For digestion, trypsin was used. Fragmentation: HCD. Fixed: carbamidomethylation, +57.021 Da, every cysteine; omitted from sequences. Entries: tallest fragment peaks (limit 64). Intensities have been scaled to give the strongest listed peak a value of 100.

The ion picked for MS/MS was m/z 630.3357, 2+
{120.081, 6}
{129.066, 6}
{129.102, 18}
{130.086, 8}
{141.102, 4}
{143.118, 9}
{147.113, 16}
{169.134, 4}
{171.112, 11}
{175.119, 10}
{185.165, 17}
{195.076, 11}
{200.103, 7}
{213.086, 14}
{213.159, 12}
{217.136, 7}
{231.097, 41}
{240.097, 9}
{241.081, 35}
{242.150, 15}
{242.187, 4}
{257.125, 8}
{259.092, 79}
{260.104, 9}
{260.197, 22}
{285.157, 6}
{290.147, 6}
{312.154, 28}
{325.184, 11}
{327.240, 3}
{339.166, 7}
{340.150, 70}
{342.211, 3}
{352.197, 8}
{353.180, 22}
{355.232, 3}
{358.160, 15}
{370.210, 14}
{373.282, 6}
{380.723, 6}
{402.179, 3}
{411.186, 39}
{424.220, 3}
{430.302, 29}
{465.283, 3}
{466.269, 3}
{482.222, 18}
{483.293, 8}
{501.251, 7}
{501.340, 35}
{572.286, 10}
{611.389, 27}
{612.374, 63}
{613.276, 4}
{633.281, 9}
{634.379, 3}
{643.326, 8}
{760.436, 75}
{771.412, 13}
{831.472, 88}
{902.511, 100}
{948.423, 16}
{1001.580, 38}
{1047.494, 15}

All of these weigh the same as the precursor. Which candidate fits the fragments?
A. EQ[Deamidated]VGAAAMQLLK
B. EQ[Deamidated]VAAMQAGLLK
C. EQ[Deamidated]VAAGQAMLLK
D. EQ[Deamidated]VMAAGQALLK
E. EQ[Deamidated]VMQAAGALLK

Answer: B, EQ[Deamidated]VAAMQAGLLK. The number of matched b and y ions is 8 for A, 12 for B, 10 for C, 7 for D and 8 for E.

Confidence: 99%
Fragment annotation:
mz,ion
129.066,int. AG
129.102,y1-H2O
130.086,y1-NH3
143.118,int. VA-CO
147.113,y1
171.112,int. VA
200.103,int. QA
231.097,a2
241.081,b2-H2O
242.150,int. VAA
242.187,y2-H2O
257.125,int. QAG
259.092,b2
260.104,int. MQ
260.197,y2
340.150,b3-H2O
355.232,int. AGLL
358.160,b3
370.210,int. QAGL
373.282,y3
380.723,y7 2+
402.179,int. AAMQ
411.186,b4-H2O
430.302,y4
482.222,b5-H2O
501.340,y5
612.374,y6-NH3
760.436,y7
831.472,y8
902.511,y9
1001.580,y10